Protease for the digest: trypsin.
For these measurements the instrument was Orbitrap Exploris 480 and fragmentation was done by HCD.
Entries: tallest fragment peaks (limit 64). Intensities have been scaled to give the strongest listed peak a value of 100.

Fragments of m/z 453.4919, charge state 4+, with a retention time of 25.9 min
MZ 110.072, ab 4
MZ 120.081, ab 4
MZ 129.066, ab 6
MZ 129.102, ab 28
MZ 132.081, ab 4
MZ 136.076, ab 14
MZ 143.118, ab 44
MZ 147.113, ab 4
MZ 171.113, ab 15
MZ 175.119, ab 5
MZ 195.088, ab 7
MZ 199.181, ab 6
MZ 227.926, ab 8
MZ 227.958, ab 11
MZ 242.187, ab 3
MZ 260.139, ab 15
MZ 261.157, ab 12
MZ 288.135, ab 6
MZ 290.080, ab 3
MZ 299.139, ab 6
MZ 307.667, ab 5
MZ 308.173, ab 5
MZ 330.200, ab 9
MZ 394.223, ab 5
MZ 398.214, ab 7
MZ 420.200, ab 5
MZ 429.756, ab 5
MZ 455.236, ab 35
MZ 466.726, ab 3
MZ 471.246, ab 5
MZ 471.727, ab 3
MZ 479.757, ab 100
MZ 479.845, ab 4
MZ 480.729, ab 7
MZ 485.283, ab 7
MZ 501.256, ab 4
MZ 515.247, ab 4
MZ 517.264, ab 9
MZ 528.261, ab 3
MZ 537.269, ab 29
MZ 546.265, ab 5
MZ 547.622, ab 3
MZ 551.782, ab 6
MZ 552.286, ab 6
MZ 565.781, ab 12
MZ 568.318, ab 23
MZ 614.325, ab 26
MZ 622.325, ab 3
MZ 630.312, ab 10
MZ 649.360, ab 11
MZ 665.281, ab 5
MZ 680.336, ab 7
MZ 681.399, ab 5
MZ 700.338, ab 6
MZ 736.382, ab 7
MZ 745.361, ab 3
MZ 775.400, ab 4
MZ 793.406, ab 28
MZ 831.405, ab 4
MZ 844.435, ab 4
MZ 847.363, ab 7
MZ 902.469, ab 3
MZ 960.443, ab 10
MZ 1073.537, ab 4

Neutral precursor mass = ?
The m/z less the proton mass (1.00728), all multiplied by 4, is 1809.938 Da.

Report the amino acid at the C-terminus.
Residue: lysine (K).

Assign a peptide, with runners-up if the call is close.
{"GILKKGDEC(cam)ELLGHNK": "very high"}

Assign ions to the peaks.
[(147.113, "y(1)+"), (261.157, "y(2)+"), (398.214, "y(3)+"), (455.236, "y(4)+"), (568.318, "y(5)+"), (681.399, "y(6)+"), (700.338, "y(12)++"), (547.622, "y(14)+++"), (171.113, "b(2)+"), (501.256, "b(9)++"), (565.781, "b(10)++"), (622.325, "b(11)++"), (129.102, "y(1)-H2O+"), (793.406, "y(7)-NH3+"), (143.118, "a(2)+"), (308.173, "int(LGH)"), (110.072, "immonium H")]

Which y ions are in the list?
y1, y2, y3, y4, y5, y6, y12 and y14.